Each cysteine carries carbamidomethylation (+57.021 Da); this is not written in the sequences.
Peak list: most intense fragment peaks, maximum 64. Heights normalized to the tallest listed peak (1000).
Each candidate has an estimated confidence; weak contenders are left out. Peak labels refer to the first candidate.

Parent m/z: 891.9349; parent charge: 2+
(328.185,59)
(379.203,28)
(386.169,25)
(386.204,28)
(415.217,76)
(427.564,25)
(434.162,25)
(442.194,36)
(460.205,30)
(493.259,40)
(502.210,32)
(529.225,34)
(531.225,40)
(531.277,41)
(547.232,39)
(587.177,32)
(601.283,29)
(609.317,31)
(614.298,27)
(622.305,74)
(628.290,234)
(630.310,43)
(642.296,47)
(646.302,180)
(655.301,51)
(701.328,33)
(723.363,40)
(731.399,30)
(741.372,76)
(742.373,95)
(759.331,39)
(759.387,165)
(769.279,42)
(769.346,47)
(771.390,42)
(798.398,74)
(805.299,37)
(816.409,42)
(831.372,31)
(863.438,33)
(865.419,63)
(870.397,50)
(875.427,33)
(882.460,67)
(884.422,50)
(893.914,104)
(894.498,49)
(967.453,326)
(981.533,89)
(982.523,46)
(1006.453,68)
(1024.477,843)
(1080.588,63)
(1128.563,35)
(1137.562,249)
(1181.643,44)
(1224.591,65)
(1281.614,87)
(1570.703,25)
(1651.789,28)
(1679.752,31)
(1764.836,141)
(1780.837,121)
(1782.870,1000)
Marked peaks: 328.19 b3, 379.20 y3, 415.22 b4, 628.29 b7-H2O, 646.30 b7, 741.37 b8-H2O, 759.39 b8, 769.35 y6, 798.40 b9-H2O, 816.41 b9, 870.40 y7, 967.45 y8, 1006.45 y9-H2O, 1024.48 y9, 1128.56 b12, 1137.56 y10, 1224.59 y11, 1281.61 y12, 1570.70 y15
First choice: LVDSSGSIGPTNFETMK 99%
Mods: none
Error: +2.6 ppm
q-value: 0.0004
Stretches of unproven order: L1-V2, F13-E14, T15-K17

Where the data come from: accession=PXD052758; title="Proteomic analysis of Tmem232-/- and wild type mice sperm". Organism of origin: Mus musculus. Recorded for this sample: material: sperm from caudal epididymis; time: 8 weeks old; multiplexed genotypes: Tmem232 knockout and wild type. enzyme=trypsin. Acquisition was done on timsTOF Pro. Fragment peaks have been charge-reduced to 1+ wherever their charge could be determined.